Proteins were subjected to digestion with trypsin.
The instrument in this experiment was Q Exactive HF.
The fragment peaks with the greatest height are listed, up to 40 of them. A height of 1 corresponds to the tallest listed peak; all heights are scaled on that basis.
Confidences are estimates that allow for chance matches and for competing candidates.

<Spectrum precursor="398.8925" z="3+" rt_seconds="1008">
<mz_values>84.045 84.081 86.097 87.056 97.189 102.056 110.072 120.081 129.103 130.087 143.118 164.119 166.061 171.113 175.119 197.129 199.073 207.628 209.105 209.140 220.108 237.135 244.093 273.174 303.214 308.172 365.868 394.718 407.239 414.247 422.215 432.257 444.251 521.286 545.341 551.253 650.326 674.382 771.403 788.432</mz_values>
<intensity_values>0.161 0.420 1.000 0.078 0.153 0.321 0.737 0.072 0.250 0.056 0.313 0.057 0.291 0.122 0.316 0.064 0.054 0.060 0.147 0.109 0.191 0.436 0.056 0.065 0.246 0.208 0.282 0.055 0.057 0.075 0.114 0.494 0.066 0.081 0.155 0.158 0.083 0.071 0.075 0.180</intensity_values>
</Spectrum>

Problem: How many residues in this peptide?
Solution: 10 residues long.

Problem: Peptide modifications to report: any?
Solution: None.

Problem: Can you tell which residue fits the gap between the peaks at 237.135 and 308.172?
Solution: The gap is 71.037, which matches alanine (A), residue mass 71.037.

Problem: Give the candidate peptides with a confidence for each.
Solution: VHAVNEIEKR
Certainty: 99%

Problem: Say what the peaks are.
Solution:
  86.097 immonium L/I
  110.072 immonium H
  432.257 y3
  237.135 b2
  84.081 immonium K-NH3
  102.056 immonium E
  175.119 y1
  143.118 int AV-CO
  365.868 y9^3
  303.214 y2
  308.172 b3
  788.432 y6
  84.045 immonium E-H2O
  545.341 y4
  209.105 int HA
  171.113 int AV
  422.215 int HAVN
  209.140 a2
  650.326 b6
  521.286 b5
  87.056 immonium N
  771.403 y6-NH3
  414.247 y3-H2O
  674.382 y5
  444.251 y7^2
  273.174 y4^2
  207.628 y3-H2O^2
  407.239 b4
  244.093 int NE
  394.718 y6^2